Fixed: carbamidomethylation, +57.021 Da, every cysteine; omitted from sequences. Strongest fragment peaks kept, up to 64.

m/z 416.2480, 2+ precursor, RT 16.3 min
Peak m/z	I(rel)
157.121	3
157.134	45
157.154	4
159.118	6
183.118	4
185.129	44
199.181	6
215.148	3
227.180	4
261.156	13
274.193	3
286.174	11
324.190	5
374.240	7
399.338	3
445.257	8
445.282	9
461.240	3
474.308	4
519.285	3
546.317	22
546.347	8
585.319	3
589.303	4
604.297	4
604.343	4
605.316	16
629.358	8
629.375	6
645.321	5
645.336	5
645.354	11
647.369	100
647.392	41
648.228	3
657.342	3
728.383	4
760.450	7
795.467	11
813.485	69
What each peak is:
157.134 → a2
185.129 → b2
261.156 → y2
286.174 → b3
324.190 → y6^2
374.240 → y3
445.282 → y4
546.317 → y5
629.358 → y6-H2O
647.369 → y6
760.450 → y7
What it could be: {"ALTTALNK": 0.99}
Chemical formula: C36H66N10O12
Error: -5.7 ppm
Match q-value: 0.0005
Precursor neutral mass: 830.481 Da

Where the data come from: The sample analysed here came from Opisthorchis viverrini. The study characterises the proteome of the larger extracellular vesicles (microvesicles pelleting at 15,000 g) released by the liver fluke Opisthorchis viverrini. Vesicles were split into surface-exposed peptides, luminal cargo and membrane-associated proteins, and each fraction was analysed by LC-MS/MS. 15k EVs trypsin-shaved for surface peptides; sonicated to release cargo; pellet solubilised in Triton X-100/SDS for membrane proteins; SDS-PAGE in-gel digestion; Zip-Tip desalting; nanoLC C18 3-40% acetonitrile gradient; TripleTOF 6600 positive-mode IDA. Sample details: material: extracellular vesicles pelleting at 15,000 g (microvesicles); extract: EV cargo (luminal) proteins. Protease used: trypsin. The mass spectrometer used for acquisition was TripleTOF 6600.